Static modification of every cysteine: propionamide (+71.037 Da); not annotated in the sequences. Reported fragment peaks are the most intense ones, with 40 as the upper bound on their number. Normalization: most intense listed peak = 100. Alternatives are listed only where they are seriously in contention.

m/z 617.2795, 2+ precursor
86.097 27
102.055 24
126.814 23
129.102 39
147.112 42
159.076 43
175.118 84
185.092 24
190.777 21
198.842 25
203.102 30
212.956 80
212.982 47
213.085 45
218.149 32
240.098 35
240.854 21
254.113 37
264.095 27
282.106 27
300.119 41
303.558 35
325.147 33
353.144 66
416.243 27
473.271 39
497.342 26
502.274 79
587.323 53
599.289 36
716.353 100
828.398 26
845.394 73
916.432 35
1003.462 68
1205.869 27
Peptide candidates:
#1 ETSAEENGPTAK 90%
PTMs: none
Error: -6.2 ppm
Share of listed intensity explained: 41%
Bonds covered: 7 of 11
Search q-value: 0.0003
Protein: Protein phosphatase 1G (PPM1G, P79126)
Position in protein: 198-209
Taxon: Bos taurus
Assignments: 102.055 [a1+], 129.102 [y1-H2O+], 147.112 [y1+], 159.076 [internal SA], 203.102 [a2+], 213.085 [b2-H2O+], 218.149 [y2+], 300.119 [b3-H2O+], 473.271 [y5+], 716.353 [y7+], 845.394 [y8+], 916.432 [y9+], 1003.462 [y10+]

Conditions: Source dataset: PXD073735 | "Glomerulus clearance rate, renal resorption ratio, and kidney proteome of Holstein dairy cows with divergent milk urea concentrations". The material is from Bos taurus. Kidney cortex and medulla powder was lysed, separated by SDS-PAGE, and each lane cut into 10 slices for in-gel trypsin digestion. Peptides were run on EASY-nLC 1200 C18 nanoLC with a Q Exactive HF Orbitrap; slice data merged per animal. The enzyme used for digestion was trypsin. Data were collected on Q Exactive HF.